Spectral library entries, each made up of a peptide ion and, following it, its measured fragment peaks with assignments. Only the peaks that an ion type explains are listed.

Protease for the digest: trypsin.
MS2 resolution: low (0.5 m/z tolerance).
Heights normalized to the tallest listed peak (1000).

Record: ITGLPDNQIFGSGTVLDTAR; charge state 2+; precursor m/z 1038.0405
347.17  45 = y3
357.31  73 = a4
462.22  66 = y4
575.36  141 = y5
576.47  43 = y5 13C
674.47  82 = y6
775.55  37 = y7
832.49  172 = y8
833.49  35 = y8 13C
846.22  1000 = y16 2+
919.63  79 = y9
920.75  41 = y9 13C
924.72  33 = a9
934.60  32 = b9-H2O
935.57  79 = b9-NH3
936.57  25 = b9-NH3 13C
952.67  131 = b9
953.64  37 = b9 13C
976.63  384 = y10
977.68  109 = y10 13C
1082.66  55 = b10-NH3
1099.65  94 = b10
1100.77  33 = b10 13C
1105.71  45 = y11-H2O
1106.88  20 = y11-H2O 13C
1123.69  516 = y11
1124.63  189 = y11 13C
1139.71  23 = b11-NH3
1156.65  41 = b11
1225.75  20 = b12-H2O
1226.81  22 = b12-NH3
1500.90  41 = b15
1502.01  46 = b15 13C
1595.98  23 = b16-H2O
1614.04  44 = b16
1615.00  30 = b16 13C
1673.01  28 = y16-H2O
1674.10  26 = y16-H2O 13C
1691.04  344 = y16
1692.05  244 = y16 13C
1729.10  34 = b17
1730.17  22 = b17 13C
1901.04  20 = b19
Match probability: 95%
Alternative assignments: ITGLPDQNIFGSGTVLDTAR, 5%